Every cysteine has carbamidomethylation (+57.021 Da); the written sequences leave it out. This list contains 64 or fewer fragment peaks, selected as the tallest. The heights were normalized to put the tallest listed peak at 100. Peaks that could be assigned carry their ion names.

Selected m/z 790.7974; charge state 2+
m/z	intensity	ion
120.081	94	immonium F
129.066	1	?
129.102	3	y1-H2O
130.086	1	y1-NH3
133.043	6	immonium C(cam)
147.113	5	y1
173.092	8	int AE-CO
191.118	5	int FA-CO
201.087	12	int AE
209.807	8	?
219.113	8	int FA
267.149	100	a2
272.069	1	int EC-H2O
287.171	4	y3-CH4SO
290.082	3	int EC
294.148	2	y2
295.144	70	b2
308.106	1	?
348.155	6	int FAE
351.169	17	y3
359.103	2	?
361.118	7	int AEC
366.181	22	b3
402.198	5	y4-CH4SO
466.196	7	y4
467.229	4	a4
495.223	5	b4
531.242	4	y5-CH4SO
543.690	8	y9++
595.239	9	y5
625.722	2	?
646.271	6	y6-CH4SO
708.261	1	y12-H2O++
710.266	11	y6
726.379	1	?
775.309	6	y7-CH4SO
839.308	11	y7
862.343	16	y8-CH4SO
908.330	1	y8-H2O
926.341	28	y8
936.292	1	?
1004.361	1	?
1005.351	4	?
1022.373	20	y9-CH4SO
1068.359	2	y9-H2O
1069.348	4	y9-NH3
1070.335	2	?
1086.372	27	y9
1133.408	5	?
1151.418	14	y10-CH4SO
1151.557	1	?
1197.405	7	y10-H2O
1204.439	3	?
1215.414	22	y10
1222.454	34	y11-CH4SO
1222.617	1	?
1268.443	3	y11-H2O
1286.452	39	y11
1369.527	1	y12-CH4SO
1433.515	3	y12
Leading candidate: FFAECSEDEDGM(+15.99)K
Confidence: very high
Not ruled out: none in contention
Mods: oxidation on M12 | Formula: C65H93N15O27S2 | Precursor error: -0.3 ppm | Intensity explained: 95% | Cleavages seen: 12 of 12 | Protein: Probable phosphoketolase (slr0453, P74690) | Taxon: Synechocystis sp. | Order taken from the database: none

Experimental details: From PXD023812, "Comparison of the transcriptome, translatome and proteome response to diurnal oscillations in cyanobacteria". Species sampled: Synechocystis sp. PCC 6803 substr. GT-I. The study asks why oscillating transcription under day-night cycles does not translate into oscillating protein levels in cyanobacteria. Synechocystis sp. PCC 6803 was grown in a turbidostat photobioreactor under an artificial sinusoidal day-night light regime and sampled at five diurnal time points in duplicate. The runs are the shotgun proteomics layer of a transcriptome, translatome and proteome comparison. Proteins were proteolysed with trypsin. The mass spectrometer used was Q Exactive HF, with HCD as the fragmentation method.